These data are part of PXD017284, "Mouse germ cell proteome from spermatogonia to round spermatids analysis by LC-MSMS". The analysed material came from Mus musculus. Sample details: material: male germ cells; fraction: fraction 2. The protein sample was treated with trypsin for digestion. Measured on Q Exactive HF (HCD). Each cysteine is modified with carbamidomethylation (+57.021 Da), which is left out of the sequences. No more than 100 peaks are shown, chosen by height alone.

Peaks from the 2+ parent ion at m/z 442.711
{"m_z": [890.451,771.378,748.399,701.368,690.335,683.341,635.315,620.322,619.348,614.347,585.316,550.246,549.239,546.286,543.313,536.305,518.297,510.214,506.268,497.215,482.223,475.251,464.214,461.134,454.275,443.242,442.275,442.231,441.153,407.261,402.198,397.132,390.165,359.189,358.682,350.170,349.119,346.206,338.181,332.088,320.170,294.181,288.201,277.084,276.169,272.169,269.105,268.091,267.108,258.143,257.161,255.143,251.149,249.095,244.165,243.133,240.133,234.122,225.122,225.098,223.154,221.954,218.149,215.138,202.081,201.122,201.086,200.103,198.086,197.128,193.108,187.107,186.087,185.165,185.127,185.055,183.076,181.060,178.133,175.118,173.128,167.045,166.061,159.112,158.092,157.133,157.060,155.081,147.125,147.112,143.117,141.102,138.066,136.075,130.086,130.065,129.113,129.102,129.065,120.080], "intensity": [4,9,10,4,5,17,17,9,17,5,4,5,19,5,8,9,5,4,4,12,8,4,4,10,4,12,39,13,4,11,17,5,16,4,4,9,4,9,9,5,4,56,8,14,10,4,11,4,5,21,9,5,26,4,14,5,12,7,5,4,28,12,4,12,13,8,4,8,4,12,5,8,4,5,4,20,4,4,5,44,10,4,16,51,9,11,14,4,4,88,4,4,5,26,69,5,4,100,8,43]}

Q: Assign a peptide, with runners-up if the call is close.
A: SNM[Oxidation]EIFK
How sure: 0.99

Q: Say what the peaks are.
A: 120.080 F immonium, 129.102 y1-H2O+, 130.086 y1-NH3+, 147.112 y1+, 185.055 b2-NH3+, 202.081 b2+, 276.169 y2-H2O+, 294.181 y2+, 332.088 b3-NH3+, 349.119 b3+, 390.165 M[Oxidation]EI internal, 407.261 y3+, 461.134 b4-NH3+, 518.297 y4-H2O+, 536.305 y4+, 683.341 y5+
Probably mixed in: SVIHSLGSAEAQK/3 at m/z 442.90, with 187.107 b2+, 346.206 y3+, 475.251 y4+, 546.286 y5+, 690.335 y7+, 890.451 y9+